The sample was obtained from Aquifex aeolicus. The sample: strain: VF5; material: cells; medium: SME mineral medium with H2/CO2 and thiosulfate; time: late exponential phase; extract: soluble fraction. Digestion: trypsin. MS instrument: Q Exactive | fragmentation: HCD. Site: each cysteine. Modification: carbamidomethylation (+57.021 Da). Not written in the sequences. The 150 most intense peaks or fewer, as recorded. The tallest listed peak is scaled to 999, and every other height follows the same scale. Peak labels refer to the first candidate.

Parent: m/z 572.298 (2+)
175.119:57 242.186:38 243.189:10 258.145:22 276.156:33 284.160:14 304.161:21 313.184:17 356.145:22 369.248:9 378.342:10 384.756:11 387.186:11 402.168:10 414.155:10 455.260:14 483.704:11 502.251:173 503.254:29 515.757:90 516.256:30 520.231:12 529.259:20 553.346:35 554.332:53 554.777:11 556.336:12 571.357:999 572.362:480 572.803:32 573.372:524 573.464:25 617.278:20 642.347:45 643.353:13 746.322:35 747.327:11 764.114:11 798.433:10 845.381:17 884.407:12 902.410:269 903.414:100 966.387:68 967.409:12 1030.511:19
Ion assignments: 276.156 y2 +EK, 502.251 y4 +PE, 617.278 y5 +D, 746.322 y6 +E, 902.410 y8 +GV, 1030.511 y9 +K, 515.757 y9^2+, 242.186 b2 +LK, 642.347 b6, 258.145 y2-H2O, 387.186 y3-H2O, 884.407 y8-H2O, 356.145 int PEE, 243.189 b2 13C, 503.254 y4 13C, 516.256 y9^2+ 13C, 643.353 b6 13C, 747.327 y6 13C, 903.414 y8 13C
Assignment: LKGVEDPEEK
Posterior probability: 99%
Mods: none
Molecular formula: C49H82N12O19
Species: Aquifex aeolicus
Measured neutral mass: 1142.581 Da
Order not shown by the fragments: G3-V4, P7-E8, E9-K10